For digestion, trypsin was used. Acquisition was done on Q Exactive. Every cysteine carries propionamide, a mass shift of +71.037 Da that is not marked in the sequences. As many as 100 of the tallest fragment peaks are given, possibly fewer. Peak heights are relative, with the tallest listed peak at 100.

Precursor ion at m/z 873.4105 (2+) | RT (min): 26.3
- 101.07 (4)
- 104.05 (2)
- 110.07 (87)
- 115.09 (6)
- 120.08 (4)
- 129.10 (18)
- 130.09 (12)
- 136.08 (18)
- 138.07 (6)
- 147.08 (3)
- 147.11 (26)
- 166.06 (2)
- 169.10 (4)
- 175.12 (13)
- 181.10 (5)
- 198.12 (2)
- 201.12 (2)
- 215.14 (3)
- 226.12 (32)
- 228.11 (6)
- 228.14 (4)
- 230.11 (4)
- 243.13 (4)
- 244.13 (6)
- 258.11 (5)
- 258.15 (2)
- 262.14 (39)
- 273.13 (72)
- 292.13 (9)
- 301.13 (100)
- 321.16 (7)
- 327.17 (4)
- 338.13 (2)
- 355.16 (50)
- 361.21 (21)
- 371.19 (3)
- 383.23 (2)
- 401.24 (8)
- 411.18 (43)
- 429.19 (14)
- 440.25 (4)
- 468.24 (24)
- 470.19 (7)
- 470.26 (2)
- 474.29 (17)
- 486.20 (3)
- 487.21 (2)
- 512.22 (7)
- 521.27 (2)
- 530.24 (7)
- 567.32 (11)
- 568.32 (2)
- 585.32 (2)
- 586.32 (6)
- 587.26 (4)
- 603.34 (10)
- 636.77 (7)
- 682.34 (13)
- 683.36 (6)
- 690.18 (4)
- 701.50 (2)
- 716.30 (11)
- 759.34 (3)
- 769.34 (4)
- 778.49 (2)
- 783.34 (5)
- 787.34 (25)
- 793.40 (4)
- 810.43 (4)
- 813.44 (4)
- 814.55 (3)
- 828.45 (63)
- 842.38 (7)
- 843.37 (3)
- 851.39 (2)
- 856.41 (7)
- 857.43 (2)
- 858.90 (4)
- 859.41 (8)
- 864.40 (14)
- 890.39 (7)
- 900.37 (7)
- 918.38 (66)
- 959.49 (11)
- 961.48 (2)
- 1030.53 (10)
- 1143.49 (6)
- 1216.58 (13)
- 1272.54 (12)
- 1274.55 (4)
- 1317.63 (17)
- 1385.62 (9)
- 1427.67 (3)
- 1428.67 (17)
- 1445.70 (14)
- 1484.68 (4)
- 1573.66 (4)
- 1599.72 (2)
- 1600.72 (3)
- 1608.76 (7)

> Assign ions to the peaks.
101.07 is immonium Q, 104.05 is immonium M, 110.07 is immonium H, 129.10 is y1-H2O, 130.09 is y1-NH3, 136.08 is immonium Y, 147.11 is y1, 198.12 is internal PQ-CO, 215.14 is internal EL-CO, 226.12 is internal PQ, 230.11 is internal QT, 243.13 is internal EL, 244.13 is y2-H2O, 258.11 is internal QE, 262.14 is y2, 273.13 is a2, 292.13 is internal YQ, 301.13 is b2, 355.16 is internal PQE, 361.21 is y3, 371.19 is internal QEL, 411.18 is b3-H2O, 429.19 is b3, 468.24 is internal PQEL, 470.26 is internal QELV, 474.29 is y4, 486.20 is internal MPQE, 512.22 is b4-H2O, 530.24 is b4, 585.32 is y5-H2O, 587.26 is b5, 603.34 is y5, 636.77 is b11^2, 682.34 is internal PQELVD, 716.30 is b6, 787.34 is b7, 810.43 is y7-H2O, 828.45 is y7, 864.40 is parent-H2O^2, 890.39 is a8, 900.37 is b8-H2O, 918.38 is b8, 959.49 is y8, 1030.53 is y9, 1143.49 is b10, 1216.58 is y11, 1272.54 is b11, 1317.63 is y12, 1385.62 is b12, 1427.67 is y13-H2O, 1428.67 is y13-NH3, 1445.70 is y13, 1484.68 is b13, 1599.72 is b14, 1600.72 is b14 iso1, 1608.76 is y14

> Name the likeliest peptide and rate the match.
HYQTGEAMPQELVDK
Est. probability: 99%

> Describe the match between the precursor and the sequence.
Theoretical m/z 873.4118; mass error -1.5 ppm.